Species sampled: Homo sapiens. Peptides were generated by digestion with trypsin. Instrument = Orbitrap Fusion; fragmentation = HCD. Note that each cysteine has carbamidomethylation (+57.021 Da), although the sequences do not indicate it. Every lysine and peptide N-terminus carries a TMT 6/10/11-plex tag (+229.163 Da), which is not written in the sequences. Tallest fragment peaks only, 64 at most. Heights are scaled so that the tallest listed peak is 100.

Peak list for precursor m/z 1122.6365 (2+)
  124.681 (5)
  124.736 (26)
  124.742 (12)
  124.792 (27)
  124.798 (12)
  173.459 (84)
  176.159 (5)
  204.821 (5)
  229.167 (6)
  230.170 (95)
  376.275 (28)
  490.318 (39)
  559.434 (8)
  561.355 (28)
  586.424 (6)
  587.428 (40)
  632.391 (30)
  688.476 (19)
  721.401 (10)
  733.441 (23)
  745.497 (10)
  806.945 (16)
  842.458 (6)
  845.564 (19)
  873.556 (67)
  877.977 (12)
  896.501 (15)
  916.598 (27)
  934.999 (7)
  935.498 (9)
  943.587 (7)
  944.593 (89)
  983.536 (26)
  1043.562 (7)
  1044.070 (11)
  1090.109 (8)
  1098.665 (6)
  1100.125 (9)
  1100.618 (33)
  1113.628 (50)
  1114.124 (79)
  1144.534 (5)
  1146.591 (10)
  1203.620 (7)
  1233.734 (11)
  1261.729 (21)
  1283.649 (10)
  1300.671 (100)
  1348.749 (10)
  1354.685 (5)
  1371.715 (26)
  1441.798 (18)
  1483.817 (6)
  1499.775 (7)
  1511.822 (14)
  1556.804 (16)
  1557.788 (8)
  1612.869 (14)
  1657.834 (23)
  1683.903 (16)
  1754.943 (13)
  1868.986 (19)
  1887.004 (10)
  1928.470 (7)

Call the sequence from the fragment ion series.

Precursor neutral mass is 2243.258 Da (m/z 1122.6365, charge state 2+).

y ladder as read from the C-terminus, with water plus a proton (19.018) as the base:
y1 376.275: +357.257 = K(+229.16)
y2 490.318: +114.043 = N
y3 561.355: +71.037 = A
y4 632.391: +71.036 = A
y5 733.441: +101.050 = T
y6 896.501: +163.060 = Y
y7 983.536: +87.035 = S
y8 1146.591: +163.055 = Y
y9 1203.620: +57.029 = G
y10 1300.671: +97.051 = P
y11 1371.715: +71.044 = A
y12 1499.775: +128.060 = Q
y13 1556.804: +57.029 = G
y14 1657.834: +101.030 = T
Beyond the last y ion, up to the whole peptide (MH+): 586.43 = K(+229.16) with the terminal +229.16

b series, read from the N-terminus, beginning at a proton (1.007):
b1 587.428: +586.421 = K(+229.16) with the terminal +229.16
b2 688.476: +101.048 = T
b3 745.497: +57.021 = G
b4 873.556: +128.059 = Q
b5 944.593: +71.037 = A
b7 1098.665: +154.072 = a gap consistent with G + P
b8 1261.729: +163.064 = Y
b9 1348.749: +87.020 = S
b10 1511.822: +163.073 = Y
b11 1612.869: +101.047 = T
b12 1683.903: +71.034 = A
b13 1754.943: +71.040 = A
b14 1868.986: +114.043 = N
MH+ less water exceeds the last b ion by 357.27, corresponding to K(+229.16)

KTGQAPGYSYTAANK, calculated mass 2243.252 Da, is the peptide that was matched.

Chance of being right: 0.99
Peak labels: y1 = 376.275; y2 = 490.318; y3 = 561.355; y4 = 632.391; y5 = 733.441; y6 = 896.501; y7 = 983.536; y8 = 1146.591; y9 = 1203.620; y10 = 1300.671; y11 = 1371.715; y12 = 1499.775; y13 = 1556.804; y14 = 1657.834; b1 = 587.428; b2 = 688.476; b3 = 745.497; b4 = 873.556; b5 = 944.593; b7 = 1098.665; b8 = 1261.729; b9 = 1348.749; b10 = 1511.822; b11 = 1612.869; b11++ = 806.945; b12 = 1683.903; b12++ = 842.458; b13 = 1754.943; b13++ = 877.977; b14 = 1868.986; b14++ = 934.999; y10-NH3 = 1283.649; y11-NH3 = 1354.685; a1 = 559.434; a4 = 845.564; a5 = 916.598; a8 = 1233.734; precursor-H2O++ = 1113.628; precursor-NH3++ = 1114.124; intact tag = 230.170; b14++ isotope = 935.498